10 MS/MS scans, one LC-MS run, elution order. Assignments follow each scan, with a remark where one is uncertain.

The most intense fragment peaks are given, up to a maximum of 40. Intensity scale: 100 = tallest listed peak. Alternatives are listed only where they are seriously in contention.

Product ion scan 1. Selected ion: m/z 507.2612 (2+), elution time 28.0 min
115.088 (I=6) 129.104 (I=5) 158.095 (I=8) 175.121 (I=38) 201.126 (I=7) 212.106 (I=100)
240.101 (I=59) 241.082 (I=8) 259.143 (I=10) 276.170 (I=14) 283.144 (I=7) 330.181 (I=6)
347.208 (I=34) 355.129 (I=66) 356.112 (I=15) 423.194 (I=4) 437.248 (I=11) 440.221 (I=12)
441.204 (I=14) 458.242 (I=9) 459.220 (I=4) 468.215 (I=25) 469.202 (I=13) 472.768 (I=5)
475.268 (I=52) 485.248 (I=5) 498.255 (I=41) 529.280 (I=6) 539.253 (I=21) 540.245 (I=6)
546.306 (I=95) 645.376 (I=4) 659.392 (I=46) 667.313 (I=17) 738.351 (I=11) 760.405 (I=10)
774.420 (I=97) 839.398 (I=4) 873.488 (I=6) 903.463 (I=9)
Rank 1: QE(-18.01)DLAQATR (75%)
Measured neutral mass: 1012.508 Da
Peak identities: 158.10 = y1-NH3 | 175.12 = y1 | 212.11 = a2 | 240.10 = b2 | 259.14 = y2-NH3 | 276.17 = y2 | 330.18 = y3-NH3 | 347.21 = y3 | 355.13 = b3 | 440.22 = a4 | 458.24 = y4-NH3 | 468.22 = b4 | 475.27 = y4 | 498.26 = parent-H2O++ | 529.28 = y5-NH3 | 539.25 = b5 | 546.31 = y5 | 659.39 = y6 | 667.31 = b6 | 738.35 = b7 | 774.42 = y7 | 839.40 = b8

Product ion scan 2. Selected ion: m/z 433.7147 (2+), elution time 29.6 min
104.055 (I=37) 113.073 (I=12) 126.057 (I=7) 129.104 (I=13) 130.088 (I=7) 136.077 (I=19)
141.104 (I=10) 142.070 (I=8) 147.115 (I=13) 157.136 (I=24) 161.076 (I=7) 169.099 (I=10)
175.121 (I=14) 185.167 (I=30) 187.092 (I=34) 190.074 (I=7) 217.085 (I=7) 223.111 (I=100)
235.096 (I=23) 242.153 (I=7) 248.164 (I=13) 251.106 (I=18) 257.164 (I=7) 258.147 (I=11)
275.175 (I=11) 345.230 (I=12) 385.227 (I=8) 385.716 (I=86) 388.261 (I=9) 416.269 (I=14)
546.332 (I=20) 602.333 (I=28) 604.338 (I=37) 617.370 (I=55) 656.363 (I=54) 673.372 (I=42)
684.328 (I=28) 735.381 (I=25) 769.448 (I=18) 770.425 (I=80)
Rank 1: MMSELQK (90%)
Formula: C35H63N9O12S2 | Mass error: +12.8 ppm | Share of listed intensity explained: 20% | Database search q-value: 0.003 | Protein: Deoxynucleoside kinase (KII88_03410, A0AB35FYM1) | Position in protein: 111-117 | Species: Leuconostoc gelidum | Measured neutral mass: 865.415 Da | Stretches of unproven order: S3-E4
Peak identities: 104.06 = imm M | 129.10 = y1-H2O | 130.09 = y1-NH3 | 147.12 = y1 | 235.10 = a2 | 257.16 = y2-H2O | 258.15 = y2-NH3 | 275.18 = y2 | 388.26 = y3 | 604.34 = y5 | 735.38 = y6

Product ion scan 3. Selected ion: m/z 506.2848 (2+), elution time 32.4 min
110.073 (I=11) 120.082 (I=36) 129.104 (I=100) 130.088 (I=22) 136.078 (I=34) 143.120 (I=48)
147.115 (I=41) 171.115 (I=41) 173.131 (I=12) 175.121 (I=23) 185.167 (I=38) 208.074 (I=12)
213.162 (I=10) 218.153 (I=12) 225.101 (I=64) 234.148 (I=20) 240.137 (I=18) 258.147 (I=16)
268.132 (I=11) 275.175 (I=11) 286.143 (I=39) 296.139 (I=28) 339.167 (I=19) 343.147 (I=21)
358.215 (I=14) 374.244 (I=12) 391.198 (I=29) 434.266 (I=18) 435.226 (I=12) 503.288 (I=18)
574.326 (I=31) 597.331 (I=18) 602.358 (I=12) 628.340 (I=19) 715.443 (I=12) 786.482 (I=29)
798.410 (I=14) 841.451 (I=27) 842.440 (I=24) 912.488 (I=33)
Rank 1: no confident match
Measured neutral mass: 1010.555 Da

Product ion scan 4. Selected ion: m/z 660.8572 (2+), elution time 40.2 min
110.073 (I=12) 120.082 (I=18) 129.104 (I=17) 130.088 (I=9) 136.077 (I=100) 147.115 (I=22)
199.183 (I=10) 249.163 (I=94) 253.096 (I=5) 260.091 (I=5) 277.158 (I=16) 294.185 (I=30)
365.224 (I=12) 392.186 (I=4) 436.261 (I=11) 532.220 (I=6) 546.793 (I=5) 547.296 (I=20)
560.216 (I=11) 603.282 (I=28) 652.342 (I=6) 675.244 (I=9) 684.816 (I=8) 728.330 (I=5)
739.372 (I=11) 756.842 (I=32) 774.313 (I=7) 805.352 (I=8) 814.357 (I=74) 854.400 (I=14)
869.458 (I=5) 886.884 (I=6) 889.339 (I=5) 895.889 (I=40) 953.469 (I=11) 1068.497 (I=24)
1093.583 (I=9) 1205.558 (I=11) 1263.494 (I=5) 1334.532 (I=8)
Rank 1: RNEQLLN(+0.98)GTFK (40%); RN(+0.98)EQLLNGTFK (10%)
Same sequence; the site is what is uncertain.
Measured neutral mass: 1319.700 Da
Peak identities for the first candidate: 120.08 = imm F | 129.10 = y1-H2O | 130.09 = y1-NH3 | 147.12 = y1 | 277.16 = y2-NH3 | 294.19 = y2 | 652.34 = parent-NH3++ | 869.46 = b7

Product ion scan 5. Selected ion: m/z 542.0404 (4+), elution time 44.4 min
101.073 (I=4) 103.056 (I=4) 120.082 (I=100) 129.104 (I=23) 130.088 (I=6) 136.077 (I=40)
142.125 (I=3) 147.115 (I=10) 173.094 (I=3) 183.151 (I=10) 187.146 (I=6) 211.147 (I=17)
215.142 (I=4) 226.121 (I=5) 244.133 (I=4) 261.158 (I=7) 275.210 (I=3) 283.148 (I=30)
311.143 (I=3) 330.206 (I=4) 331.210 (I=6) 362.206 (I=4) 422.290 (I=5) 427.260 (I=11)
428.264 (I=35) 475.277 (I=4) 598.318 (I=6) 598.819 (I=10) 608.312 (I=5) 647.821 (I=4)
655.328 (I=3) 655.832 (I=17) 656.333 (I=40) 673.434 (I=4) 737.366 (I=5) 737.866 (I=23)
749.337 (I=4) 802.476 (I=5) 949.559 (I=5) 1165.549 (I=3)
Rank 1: LTEDKAESAQAAFEDAVIKK at M+1 (90%)
Formula: C94H154N24O34 | Share of listed intensity explained: 35% | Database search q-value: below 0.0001 | Protein: Trigger factor (tig, A0AB35FYB7) | Position in protein: 278-297 | Species: Leuconostoc gelidum | Measured neutral mass: 2164.132 Da (M+1 peak) | Stretches of unproven order: L1-T2, E3-A12, D15-I18
Peak identities: 101.07 = imm Q | 120.08 = imm F | 129.10 = y1-H2O | 130.09 = y1-NH3 | 147.12 = y1 | 187.15 = a2 | 215.14 = b2 | 275.21 = y2 | 475.28 = y8++ | 673.43 = y6 | 802.48 = y7

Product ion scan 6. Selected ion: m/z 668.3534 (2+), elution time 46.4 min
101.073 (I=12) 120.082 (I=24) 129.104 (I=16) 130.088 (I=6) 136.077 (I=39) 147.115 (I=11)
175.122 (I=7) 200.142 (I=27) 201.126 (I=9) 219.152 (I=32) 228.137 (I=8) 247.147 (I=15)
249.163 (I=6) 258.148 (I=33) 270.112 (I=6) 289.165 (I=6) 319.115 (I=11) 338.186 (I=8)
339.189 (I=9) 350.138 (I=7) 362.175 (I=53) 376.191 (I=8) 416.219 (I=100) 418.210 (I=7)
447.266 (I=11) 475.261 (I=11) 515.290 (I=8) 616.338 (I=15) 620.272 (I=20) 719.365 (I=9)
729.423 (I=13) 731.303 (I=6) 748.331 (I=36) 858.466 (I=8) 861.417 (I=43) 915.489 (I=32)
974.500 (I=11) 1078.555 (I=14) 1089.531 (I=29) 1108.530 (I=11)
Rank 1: unassigned
Measured neutral mass: 1334.692 Da

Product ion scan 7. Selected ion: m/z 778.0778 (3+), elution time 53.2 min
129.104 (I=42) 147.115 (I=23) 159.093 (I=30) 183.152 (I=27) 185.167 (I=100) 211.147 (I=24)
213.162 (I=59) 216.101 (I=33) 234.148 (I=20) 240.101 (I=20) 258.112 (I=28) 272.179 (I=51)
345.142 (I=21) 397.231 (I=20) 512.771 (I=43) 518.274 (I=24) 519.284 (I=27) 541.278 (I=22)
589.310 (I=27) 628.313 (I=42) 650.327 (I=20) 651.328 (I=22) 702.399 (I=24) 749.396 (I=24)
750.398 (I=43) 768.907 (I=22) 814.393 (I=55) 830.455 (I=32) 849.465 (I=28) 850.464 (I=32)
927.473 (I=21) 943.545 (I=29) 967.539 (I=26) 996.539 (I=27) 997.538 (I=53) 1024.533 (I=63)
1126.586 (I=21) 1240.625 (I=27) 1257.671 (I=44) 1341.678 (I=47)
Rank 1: EQVPHLFLAGGASPLWSADHAK at M+1 (90%)
Formula: C107H159N29O30 | Share of listed intensity explained: 33% | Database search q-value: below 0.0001 | Protein: Alpha/beta hydrolase (KII88_07200, A0AB35G0X3) | Position in protein: 199-220 | Species: Leuconostoc gelidum | Measured neutral mass: 2331.212 Da (M+1 peak) | Stretches of unproven order: E1-Q2, V3-S13, A18-A21
Peak identities: 129.10 = y1-H2O | 147.12 = y1 | 159.09 = imm W | 216.10 = internal-GAS | 240.10 = b2-H2O | 258.11 = b2 | 397.23 = internal-PLW | 512.77 = y9++ | 541.28 = y5 | 628.31 = y6 | 814.39 = y7 | 927.47 = y8 | 1024.53 = y9

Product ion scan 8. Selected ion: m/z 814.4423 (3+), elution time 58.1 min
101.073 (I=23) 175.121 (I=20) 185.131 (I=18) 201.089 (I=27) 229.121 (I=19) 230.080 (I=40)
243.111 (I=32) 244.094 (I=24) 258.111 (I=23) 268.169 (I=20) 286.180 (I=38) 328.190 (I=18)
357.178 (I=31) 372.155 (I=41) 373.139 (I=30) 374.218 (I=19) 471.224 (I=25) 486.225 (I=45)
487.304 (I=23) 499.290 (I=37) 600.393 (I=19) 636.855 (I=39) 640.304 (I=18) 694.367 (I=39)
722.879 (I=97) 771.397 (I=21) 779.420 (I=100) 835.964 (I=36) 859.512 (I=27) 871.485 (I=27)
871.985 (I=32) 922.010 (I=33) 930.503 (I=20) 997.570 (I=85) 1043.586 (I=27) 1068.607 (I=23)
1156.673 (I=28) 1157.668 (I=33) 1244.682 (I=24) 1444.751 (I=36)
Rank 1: IDQELTAIIGN(+0.98)GFAPHYIIAQR (98%)
Formula: C111H173N29O33 | Mass error: +12.3 ppm | Share of listed intensity explained: 76% | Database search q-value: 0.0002 | Measured neutral mass: 2440.305 Da | Stretches of unproven order: I1-D2, G12-F13, P15-Y17, A20-Q21
Peak identities: 101.07 = imm Q | 175.12 = y1 | 185.13 = internal-AI | 229.12 = b2 | 230.08 = internal-GN(+0.98)G | 244.09 = internal-DQ | 258.11 = internal-QE | 268.17 = internal-LTA-H2O | 286.18 = internal-LTA | 357.18 = b3 | 373.14 = internal-DQE | 374.22 = y3 | 486.23 = b4 | 487.30 = y4 | 499.29 = y8++ | 600.39 = y5 | 636.86 = y11++ | 694.37 = y12++ | 722.88 = y13++ | 771.40 = b7 | 779.42 = y14++ | 835.96 = y15++ | 871.49 = y16++ | 871.99 = y16++ 13C | 922.01 = y17++ | 997.57 = b9 | 1068.61 = y9 | 1444.75 = b14

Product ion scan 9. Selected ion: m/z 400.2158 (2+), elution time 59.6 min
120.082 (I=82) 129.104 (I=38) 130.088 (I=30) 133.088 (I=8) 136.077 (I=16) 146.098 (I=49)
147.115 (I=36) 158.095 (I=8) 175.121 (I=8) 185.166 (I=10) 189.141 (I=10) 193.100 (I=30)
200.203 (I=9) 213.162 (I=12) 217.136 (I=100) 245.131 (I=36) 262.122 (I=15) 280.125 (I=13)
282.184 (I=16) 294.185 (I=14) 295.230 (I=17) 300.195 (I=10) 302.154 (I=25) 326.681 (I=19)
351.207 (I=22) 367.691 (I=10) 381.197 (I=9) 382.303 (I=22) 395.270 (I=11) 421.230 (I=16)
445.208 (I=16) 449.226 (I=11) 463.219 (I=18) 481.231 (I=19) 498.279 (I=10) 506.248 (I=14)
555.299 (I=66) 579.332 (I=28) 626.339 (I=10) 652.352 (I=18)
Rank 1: (+26.02)-FAGFGFK (80%)
Measured neutral mass: 798.417 Da
Peak identities: 120.08 = imm F | 129.10 = y1-H2O | 130.09 = y1-NH3 | 146.10 = a1 | 147.12 = y1 | 217.14 = a2 | 245.13 = b2 | 262.12 = internal-GFG | 294.19 = y2 | 302.15 = b3 | 351.21 = y3 | 421.23 = a4 | 449.23 = b4 | 498.28 = y4 | 506.25 = b5 | 555.30 = y5 | 626.34 = y6

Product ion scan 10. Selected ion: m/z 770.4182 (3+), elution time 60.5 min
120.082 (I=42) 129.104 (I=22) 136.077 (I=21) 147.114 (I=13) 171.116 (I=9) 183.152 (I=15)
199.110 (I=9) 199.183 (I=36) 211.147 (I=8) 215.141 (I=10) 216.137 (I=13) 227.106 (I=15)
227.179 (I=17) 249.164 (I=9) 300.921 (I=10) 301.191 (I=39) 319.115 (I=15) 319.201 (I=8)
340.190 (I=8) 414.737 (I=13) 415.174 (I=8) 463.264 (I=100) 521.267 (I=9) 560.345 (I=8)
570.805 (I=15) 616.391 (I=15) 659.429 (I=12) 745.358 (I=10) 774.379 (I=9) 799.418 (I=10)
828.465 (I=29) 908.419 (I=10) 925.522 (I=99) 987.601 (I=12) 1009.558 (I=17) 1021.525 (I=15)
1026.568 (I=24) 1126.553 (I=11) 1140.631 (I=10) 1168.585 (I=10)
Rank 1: SKM(+15.99)PEGVYIFLTPPDLTNLR at M+2 (85%)
Formula: C105H167N25O31S | Share of listed intensity explained: 57% | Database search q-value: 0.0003 | Measured neutral mass: 2308.233 Da (M+2 peak) | Stretches of unproven order: S1-K2, M3-V7, P14-D15, L16-R20
Peak identities: 120.08 = imm F | 136.08 = imm Y | 199.11 = b2-NH3 | 215.14 = internal-LT | 216.14 = b2 | 227.11 = internal-PE | 414.74 = y7++ | 463.26 = y8++ | 616.39 = y5 | 745.36 = b7 | 828.47 = y7 | 908.42 = b8 | 925.52 = y8 | 1021.53 = b9 | 1026.57 = y9 | 1168.59 = b10

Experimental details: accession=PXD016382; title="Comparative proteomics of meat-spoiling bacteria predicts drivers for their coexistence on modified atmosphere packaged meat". The sample: material: bacterial cells; medium: meat simulation medium; time: exponential growth phase. Digestion: trypsin. Acquisition details: instrument Q Exactive HF-X, fragmentation HCD.